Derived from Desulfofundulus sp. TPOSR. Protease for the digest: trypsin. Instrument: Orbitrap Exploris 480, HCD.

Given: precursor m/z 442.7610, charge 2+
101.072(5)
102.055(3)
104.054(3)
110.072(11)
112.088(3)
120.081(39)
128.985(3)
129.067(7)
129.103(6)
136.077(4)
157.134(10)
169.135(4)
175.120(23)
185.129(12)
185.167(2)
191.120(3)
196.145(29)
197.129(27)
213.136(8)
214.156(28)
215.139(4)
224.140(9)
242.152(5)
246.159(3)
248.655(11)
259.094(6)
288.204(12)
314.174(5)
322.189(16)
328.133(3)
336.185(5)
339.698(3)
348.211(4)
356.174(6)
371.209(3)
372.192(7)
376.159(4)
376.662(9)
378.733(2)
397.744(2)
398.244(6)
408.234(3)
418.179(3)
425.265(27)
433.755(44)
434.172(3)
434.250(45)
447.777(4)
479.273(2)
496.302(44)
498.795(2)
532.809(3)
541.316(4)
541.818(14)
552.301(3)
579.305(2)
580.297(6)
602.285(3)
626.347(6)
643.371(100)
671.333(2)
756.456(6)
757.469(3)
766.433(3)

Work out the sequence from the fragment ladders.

From precursor m/z 442.7610 and charge 2+, the neutral mass comes to 883.507 Da.

The y ions, taken from the C-terminus, build up from water plus a proton (19.018):
y1 175.120: +156.102 = R
y2 288.204: +113.084 = L/I
y3 425.265: +137.061 = H
y4 496.302: +71.037 = A
y5 643.371: +147.069 = F
y6 756.456: +113.085 = L/I
MH+ - last y ion: 128.06 = Q

The peptide matched here is QIFAHIR; its mass is calculated as 883.503 Da. The ladders do not distinguish L from I.

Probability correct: 0.99
Annotation: {"101.07": "a1", "110.07": "imm. H", "112.09": "imm. R-NH3", "120.08": "imm. F", "175.12": "y1", "214.16": "a2", "224.14": "b2-H2O", "242.15": "b2", "248.66": "y4++", "288.20": "y2", "322.19": "y5++", "356.17": "int(FAH)", "371.21": "b3-H2O", "372.19": "b3-NH3", "378.73": "y6++", "408.23": "y3-NH3", "425.27": "y3", "433.76": "precursor-H2O++", "434.25": "precursor-NH3++", "479.27": "y4-NH3", "496.30": "y4", "579.31": "b5-H2O", "580.30": "b5-NH3", "626.35": "y5-NH3", "643.37": "y5", "756.46": "y6"}